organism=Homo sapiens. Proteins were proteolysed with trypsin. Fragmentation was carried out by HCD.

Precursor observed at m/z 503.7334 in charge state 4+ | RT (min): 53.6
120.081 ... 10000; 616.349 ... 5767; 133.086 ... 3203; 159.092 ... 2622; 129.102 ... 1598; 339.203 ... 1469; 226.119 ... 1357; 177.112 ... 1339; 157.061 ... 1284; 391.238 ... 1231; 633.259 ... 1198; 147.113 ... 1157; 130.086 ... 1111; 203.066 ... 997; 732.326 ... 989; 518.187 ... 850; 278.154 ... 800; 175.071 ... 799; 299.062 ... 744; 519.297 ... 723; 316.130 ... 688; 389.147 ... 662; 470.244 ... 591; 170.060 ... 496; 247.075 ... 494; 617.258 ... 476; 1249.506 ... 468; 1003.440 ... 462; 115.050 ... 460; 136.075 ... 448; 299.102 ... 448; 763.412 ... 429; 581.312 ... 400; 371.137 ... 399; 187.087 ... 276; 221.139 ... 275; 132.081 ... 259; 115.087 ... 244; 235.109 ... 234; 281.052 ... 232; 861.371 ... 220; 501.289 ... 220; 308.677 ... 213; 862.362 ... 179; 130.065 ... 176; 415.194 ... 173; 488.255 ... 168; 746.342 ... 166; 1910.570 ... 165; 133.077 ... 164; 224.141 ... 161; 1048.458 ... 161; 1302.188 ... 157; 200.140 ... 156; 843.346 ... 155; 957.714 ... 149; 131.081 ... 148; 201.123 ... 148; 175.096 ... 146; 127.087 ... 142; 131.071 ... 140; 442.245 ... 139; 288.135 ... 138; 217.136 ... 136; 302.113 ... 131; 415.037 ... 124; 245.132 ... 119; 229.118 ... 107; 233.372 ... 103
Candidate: SDWEVKEEMDFPQLMK, 99%
Modifications: none; Precursor error: -1.1 ppm; Species: Homo sapiens; Measured neutral mass: 2010.904 Da; Residues whose order the peaks leave open: S1-D2, K6-E8, M9-D10
What each peak is: imm. F at 120.081, y1-H2O at 129.102, y1-NH3 at 130.086, y1 at 147.113, imm. W at 159.092, a2 at 175.071, internal-EV-CO at 201.123, b2 at 203.066, internal-LM-CO at 217.136, internal-PQ at 226.119, internal-EV at 229.118, internal-LM at 245.132, internal-MD at 247.075, y2 at 278.154, internal-WE-CO at 288.135, internal-DW at 302.113, y5^2 at 308.677, internal-WE at 316.130, internal-PQL at 339.203, b3-H2O at 371.137, b3 at 389.147, y3 at 391.238, internal-PQLM at 470.244, y4-H2O at 501.289, b4 at 518.187, y4 at 519.297, y5 at 616.349, b5 at 617.258, y6 at 763.412, b8 at 1003.440, b10 at 1249.506